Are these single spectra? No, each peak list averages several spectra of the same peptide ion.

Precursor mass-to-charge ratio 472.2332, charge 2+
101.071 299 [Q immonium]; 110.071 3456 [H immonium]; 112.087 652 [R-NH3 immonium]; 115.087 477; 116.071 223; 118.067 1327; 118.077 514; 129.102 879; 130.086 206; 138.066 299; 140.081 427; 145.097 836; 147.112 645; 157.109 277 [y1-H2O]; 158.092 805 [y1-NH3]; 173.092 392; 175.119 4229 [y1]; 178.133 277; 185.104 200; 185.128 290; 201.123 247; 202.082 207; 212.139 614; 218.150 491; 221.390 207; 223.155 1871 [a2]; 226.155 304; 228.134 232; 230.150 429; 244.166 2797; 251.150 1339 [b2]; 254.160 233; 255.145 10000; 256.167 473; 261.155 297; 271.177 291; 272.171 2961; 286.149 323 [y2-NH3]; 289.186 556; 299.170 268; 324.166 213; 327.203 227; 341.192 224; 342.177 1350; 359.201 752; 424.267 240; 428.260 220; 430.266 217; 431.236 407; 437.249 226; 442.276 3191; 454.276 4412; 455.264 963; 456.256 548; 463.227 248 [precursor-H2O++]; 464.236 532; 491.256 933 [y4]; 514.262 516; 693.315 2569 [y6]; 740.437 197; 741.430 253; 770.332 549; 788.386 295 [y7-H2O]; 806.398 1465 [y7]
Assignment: HLSDTSQR
Estimated confidence: almost certain
Theoretical neutral mass: 942.4519 Da
Taxon: Escherichia coli
Stretches of unproven order: S3-D4, T5-Q7

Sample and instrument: The sample was obtained from Escherichia coli. Peptides were fragmented with HCD.